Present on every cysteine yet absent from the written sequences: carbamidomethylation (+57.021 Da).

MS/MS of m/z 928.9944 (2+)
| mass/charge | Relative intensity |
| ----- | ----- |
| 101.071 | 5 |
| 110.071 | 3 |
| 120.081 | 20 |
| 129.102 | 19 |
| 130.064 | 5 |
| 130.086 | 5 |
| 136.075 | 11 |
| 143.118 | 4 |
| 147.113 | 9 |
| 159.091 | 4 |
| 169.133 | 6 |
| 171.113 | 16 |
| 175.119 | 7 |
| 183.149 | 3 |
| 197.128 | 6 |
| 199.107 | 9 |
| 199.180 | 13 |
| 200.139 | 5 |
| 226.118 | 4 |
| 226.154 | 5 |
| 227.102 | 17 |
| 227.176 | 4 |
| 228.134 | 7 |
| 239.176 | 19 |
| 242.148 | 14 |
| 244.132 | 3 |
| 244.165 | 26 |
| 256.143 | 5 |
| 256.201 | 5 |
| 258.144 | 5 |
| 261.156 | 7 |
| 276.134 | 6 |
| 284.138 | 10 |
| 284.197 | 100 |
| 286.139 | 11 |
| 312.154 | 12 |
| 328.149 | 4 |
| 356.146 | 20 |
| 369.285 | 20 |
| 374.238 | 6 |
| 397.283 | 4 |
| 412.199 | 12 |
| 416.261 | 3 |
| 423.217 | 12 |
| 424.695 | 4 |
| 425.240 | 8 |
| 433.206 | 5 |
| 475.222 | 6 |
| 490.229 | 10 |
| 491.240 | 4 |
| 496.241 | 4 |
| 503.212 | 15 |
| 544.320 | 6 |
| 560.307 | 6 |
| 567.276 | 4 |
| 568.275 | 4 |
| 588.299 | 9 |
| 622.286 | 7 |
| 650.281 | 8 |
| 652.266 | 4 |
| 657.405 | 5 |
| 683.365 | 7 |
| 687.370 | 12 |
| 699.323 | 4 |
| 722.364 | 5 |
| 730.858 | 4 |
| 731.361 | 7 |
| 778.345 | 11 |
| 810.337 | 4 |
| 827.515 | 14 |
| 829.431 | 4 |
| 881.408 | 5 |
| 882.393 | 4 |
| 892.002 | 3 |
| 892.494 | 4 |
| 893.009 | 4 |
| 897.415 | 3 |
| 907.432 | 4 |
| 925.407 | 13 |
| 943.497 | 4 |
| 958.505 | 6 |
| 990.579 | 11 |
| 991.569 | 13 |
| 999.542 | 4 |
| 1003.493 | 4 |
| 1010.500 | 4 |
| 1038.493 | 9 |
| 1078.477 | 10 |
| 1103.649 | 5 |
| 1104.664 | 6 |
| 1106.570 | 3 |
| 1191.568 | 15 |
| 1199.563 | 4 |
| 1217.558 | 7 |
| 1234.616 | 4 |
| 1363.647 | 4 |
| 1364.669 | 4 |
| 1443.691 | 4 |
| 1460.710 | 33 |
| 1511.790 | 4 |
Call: no confident match
Neutral mass: 1855.974 Da

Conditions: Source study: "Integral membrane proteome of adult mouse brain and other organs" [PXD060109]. Sample origin: Mus musculus. Experimental condition: genotype: wild type; material: heart; extract: integral membrane fraction (carbonate-extracted); time: adult. Digestion: trypsin.